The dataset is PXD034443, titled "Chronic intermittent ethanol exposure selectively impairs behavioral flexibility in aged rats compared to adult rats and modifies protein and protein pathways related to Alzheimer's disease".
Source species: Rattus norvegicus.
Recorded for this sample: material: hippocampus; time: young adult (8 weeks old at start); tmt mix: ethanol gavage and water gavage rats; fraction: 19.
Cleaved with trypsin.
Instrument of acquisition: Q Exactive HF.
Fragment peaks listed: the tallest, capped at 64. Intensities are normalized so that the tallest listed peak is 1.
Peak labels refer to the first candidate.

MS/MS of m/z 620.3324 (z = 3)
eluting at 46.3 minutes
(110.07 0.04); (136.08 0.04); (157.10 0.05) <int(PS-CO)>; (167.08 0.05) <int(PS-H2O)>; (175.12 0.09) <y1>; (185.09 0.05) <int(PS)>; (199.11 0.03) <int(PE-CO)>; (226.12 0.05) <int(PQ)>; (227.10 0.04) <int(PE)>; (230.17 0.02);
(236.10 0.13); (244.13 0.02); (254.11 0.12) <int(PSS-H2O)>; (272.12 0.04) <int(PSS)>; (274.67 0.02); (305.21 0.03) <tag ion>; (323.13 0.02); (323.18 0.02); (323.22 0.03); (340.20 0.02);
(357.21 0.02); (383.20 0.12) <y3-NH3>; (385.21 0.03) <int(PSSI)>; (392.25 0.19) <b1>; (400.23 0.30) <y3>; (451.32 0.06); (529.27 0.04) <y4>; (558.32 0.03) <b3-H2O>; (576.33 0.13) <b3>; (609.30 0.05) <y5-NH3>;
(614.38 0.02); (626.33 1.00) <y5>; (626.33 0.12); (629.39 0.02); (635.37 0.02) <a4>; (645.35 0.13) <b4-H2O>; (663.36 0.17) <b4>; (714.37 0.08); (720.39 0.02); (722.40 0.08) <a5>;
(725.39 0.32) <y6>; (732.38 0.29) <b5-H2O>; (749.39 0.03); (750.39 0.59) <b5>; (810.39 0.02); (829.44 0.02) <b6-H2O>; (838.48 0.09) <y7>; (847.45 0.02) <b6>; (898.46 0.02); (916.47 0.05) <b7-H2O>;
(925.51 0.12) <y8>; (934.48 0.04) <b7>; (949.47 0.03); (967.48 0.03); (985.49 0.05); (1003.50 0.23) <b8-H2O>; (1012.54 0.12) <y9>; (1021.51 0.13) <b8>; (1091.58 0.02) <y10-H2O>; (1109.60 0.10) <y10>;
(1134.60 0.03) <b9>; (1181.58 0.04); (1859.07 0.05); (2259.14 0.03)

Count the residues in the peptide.
Residues: 15.

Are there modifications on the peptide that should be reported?
Yes, as follows: a TMTpro tag on the N-terminus.

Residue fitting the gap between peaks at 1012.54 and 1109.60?
The difference is 97.06, which corresponds to proline (P), residue mass 97.05.

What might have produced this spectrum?
(+304.21)-SPSSSPSSIVPEPQR (0.99)

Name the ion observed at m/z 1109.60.
At m/z 1109.60 the ion is y10, which denotes the last 10 residues (PSSIVPEPQR), charge 1+.